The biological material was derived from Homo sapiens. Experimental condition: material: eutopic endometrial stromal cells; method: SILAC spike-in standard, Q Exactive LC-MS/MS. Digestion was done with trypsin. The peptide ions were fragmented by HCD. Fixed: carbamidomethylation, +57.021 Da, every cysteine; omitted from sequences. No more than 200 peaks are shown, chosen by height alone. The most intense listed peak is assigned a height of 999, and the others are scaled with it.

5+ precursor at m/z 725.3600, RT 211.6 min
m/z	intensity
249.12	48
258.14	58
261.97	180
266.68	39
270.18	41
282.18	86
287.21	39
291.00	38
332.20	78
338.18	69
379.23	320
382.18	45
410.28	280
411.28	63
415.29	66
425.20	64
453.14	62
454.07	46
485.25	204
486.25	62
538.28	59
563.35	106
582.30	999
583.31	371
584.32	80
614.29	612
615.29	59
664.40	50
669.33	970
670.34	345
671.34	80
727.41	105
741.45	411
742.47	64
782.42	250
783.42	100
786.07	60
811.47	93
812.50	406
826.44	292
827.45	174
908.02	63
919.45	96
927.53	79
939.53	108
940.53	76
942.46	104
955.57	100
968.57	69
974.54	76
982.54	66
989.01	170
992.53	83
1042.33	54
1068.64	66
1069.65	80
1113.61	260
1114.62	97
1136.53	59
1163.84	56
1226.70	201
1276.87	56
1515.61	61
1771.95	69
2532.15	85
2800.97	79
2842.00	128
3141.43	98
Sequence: KPALPFGDLPM[Oxidation]GYQHLHTQLQYECISPFYR
ID confidence: 0.90
Chemical formula: C167H244N42O45S2 | Precursor mass error: +2.7 ppm | Bond coverage: 8 of 29 | From protein: Inactive serine protease PAMR1 (PAMR1, Q6UXH9) | Residues: 391-420 | Taxon: Homo sapiens | Residues whose order the peaks leave open: K1-L4, P5-D8, P10-C24, Y29-R30
Annotation:
ion	m/z
y4	582.30
y5	669.33
y4 13C	583.31
y5 13C	670.34
PALP internal	379.23
b8	826.44
b4	410.28
y6	782.42
y3	485.25
b8 13C	827.45
b9	939.53
y6 13C	783.42
PAL internal	282.18
y4 13C2	584.32
y5 13C2	671.34
b9 13C	940.53
y2	338.18
b4 13C	411.28
YEC internal	453.14
y3 13C	486.25